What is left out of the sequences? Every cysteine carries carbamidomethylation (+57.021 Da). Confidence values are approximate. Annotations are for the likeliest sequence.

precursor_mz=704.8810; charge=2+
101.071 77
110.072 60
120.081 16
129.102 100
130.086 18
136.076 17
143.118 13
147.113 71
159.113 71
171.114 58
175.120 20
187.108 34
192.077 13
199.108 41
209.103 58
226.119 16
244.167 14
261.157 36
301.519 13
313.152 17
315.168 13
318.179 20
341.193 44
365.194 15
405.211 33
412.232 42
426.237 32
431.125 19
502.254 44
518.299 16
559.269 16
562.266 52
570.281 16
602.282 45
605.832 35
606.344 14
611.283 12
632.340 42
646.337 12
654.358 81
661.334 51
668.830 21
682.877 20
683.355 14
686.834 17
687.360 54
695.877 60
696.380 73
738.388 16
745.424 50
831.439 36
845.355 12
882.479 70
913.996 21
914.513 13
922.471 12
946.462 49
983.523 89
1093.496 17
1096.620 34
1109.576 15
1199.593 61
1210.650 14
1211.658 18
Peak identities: y1 +K = 147.11, y2 +N = 261.16, y3 +G = 318.18, y4 +S = 405.21, y5 +L = 518.30, y6 +N = 632.34, y7 +L = 745.42, y8 +H = 882.48, y9 +T = 983.52, y10 +L = 1096.62, y11 +N = 1210.65, y11++ = 605.83, y12++ +P = 654.36, b2 +TP = 199.11, b3 +N = 313.15, b4 +L = 426.24, y1-H2O = 129.10, y1-NH3 = 130.09, b6-H2O = 646.34, a2 = 171.11, parent-H2O++ = 695.88, internal NLS = 315.17, internal HLN = 365.19, immonium H = 110.07, parent-H2O++ 13C = 696.38, y11 13C = 1211.66
Possible peptides: {"TPNLTHLNLSGNK": "confident, 99%"}
Explained intensity: 50%
Cleavages seen: 12 of 12
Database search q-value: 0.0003
Residues whose order the peaks leave open: none

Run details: The sample: organism: Gallus gallus; fraction: high-pH fraction 7. Digested with trypsin. The mass spectrometer used was Q Exactive, with HCD as the fragmentation method.